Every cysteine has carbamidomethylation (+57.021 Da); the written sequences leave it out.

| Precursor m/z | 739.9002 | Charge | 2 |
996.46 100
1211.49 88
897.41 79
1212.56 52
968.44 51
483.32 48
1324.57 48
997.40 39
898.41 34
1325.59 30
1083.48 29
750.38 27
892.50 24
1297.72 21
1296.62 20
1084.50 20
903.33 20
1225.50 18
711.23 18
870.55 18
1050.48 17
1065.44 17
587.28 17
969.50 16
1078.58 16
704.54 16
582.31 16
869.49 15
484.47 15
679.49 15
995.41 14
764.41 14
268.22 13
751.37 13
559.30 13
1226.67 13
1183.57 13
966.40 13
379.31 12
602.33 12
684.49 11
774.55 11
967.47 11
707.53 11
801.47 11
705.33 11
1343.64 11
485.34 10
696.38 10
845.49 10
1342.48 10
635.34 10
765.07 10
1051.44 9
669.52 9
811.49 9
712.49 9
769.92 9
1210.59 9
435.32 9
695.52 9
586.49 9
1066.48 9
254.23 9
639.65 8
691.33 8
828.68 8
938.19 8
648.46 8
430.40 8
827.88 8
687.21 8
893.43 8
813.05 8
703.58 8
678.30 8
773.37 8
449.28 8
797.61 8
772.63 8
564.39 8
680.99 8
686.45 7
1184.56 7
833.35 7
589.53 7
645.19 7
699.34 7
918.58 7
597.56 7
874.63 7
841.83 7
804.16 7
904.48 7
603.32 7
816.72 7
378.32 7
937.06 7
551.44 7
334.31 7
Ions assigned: 268.22 -> y2, 483.32 -> y4, 582.31 -> y5, 892.50 -> y7, 1078.58 -> y8, 1225.50 -> y9, 696.38 -> y10(2+), 254.23 -> b2, 587.28 -> b4, 750.38 -> b5, 897.41 -> b6, 996.46 -> b7, 1083.48 -> b8, 1211.49 -> b9, 1324.57 -> b10, 378.32 -> y3-18, 564.39 -> y5-18, 1065.44 -> b8-18, 559.30 -> a4, 1183.57 -> a9, 1296.62 -> a10, 484.47 -> y4+i, 751.37 -> b5+i, 893.43 -> y7+i, 898.41 -> b6+i, 997.40 -> b7+i, 1084.50 -> b8+i, 1212.56 -> b9+i, 1226.67 -> y9+i, 1325.59 -> b10+i
Peptide: SR(+10)FWYFVSQLK(+8), 0.99
Modifications: a heavy SILAC label on R2 and a heavy SILAC label on K11; Formula: C60[13C]12H101N11[15N]6O16; Calculated mass: 1477.7837 Da; Bonds covered: 10 of 10; Precursor neutral mass: 1477.786 Da

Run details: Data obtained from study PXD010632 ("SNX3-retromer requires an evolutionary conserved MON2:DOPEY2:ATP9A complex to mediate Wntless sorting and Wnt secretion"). The sample was obtained from Homo sapiens. Sample conditions: strain: RPE-1; material: cell lysate; extract: GFP nanotrap immunoprecipitation; silac channels: GFP (light), GFP-SNX3 (medium), GFP-SNX12 (heavy). Proteolytic enzyme: trypsin. The mass spectrometer used was LTQ Orbitrap Velos, with CID as the fragmentation method. The fragment scans are low resolution (about ±0.5 m/z).